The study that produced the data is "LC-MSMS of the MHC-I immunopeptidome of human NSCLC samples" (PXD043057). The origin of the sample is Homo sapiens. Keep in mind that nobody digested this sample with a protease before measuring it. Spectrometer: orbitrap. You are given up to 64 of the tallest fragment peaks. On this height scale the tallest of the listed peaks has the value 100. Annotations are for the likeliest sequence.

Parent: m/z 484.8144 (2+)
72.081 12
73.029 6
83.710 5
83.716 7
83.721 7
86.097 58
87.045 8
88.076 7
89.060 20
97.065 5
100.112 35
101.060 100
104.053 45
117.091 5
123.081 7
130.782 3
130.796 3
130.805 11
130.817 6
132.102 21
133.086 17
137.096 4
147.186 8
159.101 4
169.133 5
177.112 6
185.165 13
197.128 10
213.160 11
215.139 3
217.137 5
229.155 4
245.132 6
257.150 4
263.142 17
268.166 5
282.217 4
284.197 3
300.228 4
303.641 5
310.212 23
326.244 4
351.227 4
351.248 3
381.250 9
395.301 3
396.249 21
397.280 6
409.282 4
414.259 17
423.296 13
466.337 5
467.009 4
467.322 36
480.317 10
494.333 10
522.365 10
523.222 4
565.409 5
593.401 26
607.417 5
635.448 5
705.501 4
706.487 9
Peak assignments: [(132.102, "y1 +L"), (263.142, "y2 +M"), (213.160, "b2 +VL"), (284.197, "b3 +A"), (381.250, "b4 +P"), (480.317, "b5 +V"), (593.401, "b6 +I"), (706.487, "b7 +L"), (245.132, "y2-H2O"), (185.165, "a2"), (565.409, "a6"), (268.166, "int. APV"), (310.212, "int. PVI"), (326.244, "int. VIL"), (423.296, "int. PVIL"), (72.081, "imm. V"), (86.097, "imm. L/I"), (104.053, "imm. M")]
Peptide call: VLAPVILML (confidence 98%)
Molecular formula: C47H85N9O10S
Intensity explained: 39%
Bond coverage: 7 of 8
Taxon: Homo sapiens
Order taken from the database: V1-L2